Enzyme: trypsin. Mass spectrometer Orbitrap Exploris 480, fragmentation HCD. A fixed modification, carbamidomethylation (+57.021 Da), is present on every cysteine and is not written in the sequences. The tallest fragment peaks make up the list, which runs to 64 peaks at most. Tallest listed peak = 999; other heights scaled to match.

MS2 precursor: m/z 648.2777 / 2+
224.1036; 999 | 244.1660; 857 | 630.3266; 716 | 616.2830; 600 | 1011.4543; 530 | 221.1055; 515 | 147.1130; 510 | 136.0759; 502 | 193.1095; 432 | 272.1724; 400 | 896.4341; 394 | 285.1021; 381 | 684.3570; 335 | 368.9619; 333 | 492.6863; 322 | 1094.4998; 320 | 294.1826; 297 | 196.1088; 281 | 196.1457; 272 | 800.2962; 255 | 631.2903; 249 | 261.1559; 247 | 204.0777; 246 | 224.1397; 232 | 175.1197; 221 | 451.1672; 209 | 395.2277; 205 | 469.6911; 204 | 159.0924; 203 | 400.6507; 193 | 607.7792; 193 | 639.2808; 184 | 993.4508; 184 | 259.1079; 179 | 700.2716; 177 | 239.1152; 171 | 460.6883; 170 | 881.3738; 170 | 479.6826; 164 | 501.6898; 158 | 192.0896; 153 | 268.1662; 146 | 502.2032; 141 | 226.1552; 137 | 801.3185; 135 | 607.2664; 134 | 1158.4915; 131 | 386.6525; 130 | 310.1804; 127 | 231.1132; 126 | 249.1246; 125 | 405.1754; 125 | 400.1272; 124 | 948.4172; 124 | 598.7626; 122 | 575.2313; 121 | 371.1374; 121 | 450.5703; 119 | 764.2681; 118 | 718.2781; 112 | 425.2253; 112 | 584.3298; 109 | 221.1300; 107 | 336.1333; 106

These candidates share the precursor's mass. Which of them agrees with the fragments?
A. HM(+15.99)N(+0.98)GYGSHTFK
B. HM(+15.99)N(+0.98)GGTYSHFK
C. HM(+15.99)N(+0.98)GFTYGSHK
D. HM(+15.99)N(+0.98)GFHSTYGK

A, that is, HM(+15.99)N(+0.98)GYGSHTFK. Ion types: b and y; matched: 12 for A, 9 for B, 7 for C and 8 for D.

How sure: 99%
What each peak is:
Imm-Y	136.0759
y1	147.1130
b2-CH4SO	221.1055
b2	285.1021
y2	294.1826
b3-CH4SO	336.1333
y3	395.2277
b3	400.1272
b8²⁺	451.1672
b9-H2O²⁺	492.6863
b9²⁺	501.6898
b10²⁺	575.2313
precursor-CH4SO²⁺	616.2830
precursor-H2O²⁺	639.2808
b7-CH4SO	700.2716
b7	764.2681
y8	896.4341
y9-H2O	993.4508
y9	1011.4543
y10	1158.4915